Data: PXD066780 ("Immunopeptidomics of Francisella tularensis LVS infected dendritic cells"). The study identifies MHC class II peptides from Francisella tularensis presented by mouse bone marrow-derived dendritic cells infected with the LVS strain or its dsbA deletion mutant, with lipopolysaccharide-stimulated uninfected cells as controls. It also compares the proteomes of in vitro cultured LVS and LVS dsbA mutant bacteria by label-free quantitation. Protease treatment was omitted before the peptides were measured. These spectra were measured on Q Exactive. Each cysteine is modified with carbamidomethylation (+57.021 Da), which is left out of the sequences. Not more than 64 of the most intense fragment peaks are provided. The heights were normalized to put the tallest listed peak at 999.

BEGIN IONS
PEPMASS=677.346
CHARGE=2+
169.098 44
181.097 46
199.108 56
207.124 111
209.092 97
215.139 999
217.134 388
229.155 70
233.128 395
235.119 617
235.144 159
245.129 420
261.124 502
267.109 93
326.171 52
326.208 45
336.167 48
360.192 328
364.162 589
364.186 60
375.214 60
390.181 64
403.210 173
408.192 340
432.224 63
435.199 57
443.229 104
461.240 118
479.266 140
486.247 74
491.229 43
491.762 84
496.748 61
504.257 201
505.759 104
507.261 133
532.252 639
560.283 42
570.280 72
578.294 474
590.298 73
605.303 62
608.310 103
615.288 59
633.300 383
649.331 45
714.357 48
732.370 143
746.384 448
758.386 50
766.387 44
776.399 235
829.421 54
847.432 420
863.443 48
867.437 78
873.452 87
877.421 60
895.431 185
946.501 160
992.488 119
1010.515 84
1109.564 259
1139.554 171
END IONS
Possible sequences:
  FPYVTPAPHEPV (confidence 0.99)
Modified residues: none
Formula: C66H92N14O17
Theoretical neutral mass: 1352.6765 Da
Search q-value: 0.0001
Taxon: Mus musculus
Order taken from the database: F1-P2, P11-V12
Matched peaks: y2 215.139 | y5 578.294 | y6 649.331 | y7 746.384 | y8 847.432 | y9 946.501 | y10 1109.564 | b2 245.129 | b3 408.192 | b4 507.261 | b5 608.310 | b7 776.399 | b8 873.452 | b9 1010.515 | b9^2+ 505.759 | b10 1139.554 | b10^2+ 570.280 | y3-H2O 326.171 | y5-H2O 560.283 | y8-H2O 829.421 | b3-H2O 390.181 | b5-H2O 590.298 | b7-H2O 758.386 | a2 217.134 | a4 479.266 | internal PA 169.098 | internal TP-H2O 181.097 | internal TP 199.108 | internal PH-CO 207.124 | internal PY-CO 233.128 | internal PH 235.119 | internal PY 261.124 | internal HE 267.109 | internal PYV 360.192 | internal PHE 364.162 | internal YVT 364.186 | internal PAPH 403.210 | internal APHE 435.199 | internal PYVT 461.240 | internal PAPHE 532.252